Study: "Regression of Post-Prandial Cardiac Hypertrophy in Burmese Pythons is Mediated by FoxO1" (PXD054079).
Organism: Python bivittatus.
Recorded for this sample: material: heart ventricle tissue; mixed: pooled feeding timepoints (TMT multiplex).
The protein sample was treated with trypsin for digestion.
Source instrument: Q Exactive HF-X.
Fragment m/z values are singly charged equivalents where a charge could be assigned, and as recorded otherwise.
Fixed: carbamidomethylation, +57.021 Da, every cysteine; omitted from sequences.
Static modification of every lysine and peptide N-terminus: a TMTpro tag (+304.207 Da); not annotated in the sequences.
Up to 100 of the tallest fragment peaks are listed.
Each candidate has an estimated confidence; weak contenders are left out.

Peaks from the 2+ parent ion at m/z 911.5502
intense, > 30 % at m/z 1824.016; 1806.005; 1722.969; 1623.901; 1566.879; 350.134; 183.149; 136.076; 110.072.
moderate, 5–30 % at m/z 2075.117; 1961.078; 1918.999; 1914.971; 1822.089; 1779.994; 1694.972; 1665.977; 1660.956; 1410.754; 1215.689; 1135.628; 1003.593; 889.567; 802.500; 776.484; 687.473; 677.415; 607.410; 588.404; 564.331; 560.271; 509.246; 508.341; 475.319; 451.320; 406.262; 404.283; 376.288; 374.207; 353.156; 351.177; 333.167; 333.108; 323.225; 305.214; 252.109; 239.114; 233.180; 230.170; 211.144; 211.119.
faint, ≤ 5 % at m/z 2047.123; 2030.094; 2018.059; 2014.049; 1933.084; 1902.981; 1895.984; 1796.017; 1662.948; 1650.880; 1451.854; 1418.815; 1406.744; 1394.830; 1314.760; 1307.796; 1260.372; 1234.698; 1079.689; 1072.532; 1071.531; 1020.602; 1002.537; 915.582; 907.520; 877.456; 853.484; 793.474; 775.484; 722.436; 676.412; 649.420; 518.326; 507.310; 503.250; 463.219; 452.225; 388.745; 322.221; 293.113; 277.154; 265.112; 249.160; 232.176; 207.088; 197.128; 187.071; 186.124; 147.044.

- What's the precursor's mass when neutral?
  Computed: 1821.086 Da. Method: (m/z − 1.00728) × 2.

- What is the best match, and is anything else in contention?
  VALVDLNADVGK - secure

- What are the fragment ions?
  m/z 404.283: b1
m/z 1822.089: p
m/z 305.214: cleaved tag
m/z 475.319: b2
m/z 588.404: b3
m/z 802.500: b5
m/z 508.341: y2
m/z 607.410: y3
m/z 451.320: y1
m/z 376.288: a1
m/z 1215.689: b9
m/z 687.473: b4
m/z 1135.628: y8
m/z 1020.602: y7
m/z 722.436: y4
m/z 907.520: y6
m/z 915.582: b6
m/z 1418.815: y11
m/z 793.474: y5
m/z 1234.698: y9
m/z 1314.760: b10

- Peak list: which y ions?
  y1, y2, y3, y4, y5, y6, y7, y8, y9 and y11.

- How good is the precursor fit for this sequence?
  Error in ppm: +0.1 (calculated m/z 911.5501).

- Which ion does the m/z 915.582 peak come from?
  The m/z 915.582 peak is b6, meaning the first 6 residues (VALVDL), charge 1+.